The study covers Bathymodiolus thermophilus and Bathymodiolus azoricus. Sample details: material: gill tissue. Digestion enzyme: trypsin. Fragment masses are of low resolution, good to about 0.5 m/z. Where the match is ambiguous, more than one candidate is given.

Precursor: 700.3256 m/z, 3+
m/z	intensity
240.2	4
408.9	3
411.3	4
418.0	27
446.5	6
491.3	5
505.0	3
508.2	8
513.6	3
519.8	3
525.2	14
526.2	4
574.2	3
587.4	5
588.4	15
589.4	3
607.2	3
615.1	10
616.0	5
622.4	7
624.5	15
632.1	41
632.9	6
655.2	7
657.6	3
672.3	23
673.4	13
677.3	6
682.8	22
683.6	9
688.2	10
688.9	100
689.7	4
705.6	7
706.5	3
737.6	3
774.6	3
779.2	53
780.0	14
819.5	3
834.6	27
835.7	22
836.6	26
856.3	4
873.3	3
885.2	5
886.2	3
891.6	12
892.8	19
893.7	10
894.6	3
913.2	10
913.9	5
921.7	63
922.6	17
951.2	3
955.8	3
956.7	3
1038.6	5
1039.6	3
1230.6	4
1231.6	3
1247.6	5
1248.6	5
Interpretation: EQGNNFFSHFGPDTNLFK (confidence 99%)
PTMs: none
Molecular formula: C96H131N25O29
Calculated mass: 2097.9545 Da
Explained intensity: 48%
Cleavages seen: 10 of 17
Precursor neutral mass: 2097.955 Da
What each peak is:
921.7,y16++
779.2,y13++
632.1,y11++
834.6,y7+
418.0,y7++
672.3,b6-H2O+
892.8,y15++
588.4,y10++
624.5,b11-H2O++
525.2,b5-H2O+
673.4,b6-H2O+ 13C
891.6,y8+
705.6,y12++
622.4,y5+
1038.6,y9+
1247.6,b11-H2O+
240.2,b2-H2O+
1039.6,y9+ 13C